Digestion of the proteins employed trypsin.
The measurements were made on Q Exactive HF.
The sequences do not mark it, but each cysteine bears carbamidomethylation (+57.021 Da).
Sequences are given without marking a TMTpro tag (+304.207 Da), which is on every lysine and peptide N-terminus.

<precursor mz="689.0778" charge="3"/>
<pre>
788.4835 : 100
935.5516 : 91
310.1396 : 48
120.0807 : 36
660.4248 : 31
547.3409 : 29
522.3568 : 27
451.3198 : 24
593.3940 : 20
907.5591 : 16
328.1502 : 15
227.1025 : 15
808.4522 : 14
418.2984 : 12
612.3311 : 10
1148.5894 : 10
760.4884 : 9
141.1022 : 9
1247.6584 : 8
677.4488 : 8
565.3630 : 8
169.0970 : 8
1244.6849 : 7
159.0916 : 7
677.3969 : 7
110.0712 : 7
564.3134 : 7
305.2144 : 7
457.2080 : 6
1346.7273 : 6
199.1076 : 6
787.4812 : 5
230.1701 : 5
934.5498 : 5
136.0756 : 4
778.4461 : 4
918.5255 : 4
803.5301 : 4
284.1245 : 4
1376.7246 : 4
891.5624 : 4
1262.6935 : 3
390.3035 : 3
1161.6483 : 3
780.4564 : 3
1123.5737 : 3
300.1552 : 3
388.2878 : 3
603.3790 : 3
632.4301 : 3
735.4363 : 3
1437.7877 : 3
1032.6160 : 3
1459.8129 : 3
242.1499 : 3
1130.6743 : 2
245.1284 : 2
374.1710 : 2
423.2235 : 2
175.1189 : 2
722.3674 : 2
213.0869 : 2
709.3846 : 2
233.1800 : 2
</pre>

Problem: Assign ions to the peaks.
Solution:
- 788.48: b4
- 935.55: b5
- 310.14: int PET-H2O
- 120.08: imm F
- 660.42: b3
- 547.34: b2
- 522.36: y2
- 451.32: y1
- 593.39: y3
- 907.56: a5
- 328.15: int PET
- 227.10: int PE
- 418.30: b1
- 760.49: a4
- 141.10: int PA-CO
- 169.10: int PA
- 1244.68: b8-H2O
- 305.21: cleaved tag
- 199.11: int PE-CO
- 918.53: b5-NH3
- 803.53: y5
- 1262.69: b8
- 390.30: a1
- 1161.65: b7
- 632.43: a3
- 242.15: int LQ
- 1130.67: y8
- 245.13: int FP
- 374.17: int FPE

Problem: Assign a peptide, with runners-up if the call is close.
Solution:
1) IELQFPETLPAAK | 0.99
Probably mixed in: GSYPVWEDFINK, charge 3, m/z 688.38; its peaks: y2 565.36, b3 612.33, b4 709.38, b5 808.45, b7 1123.57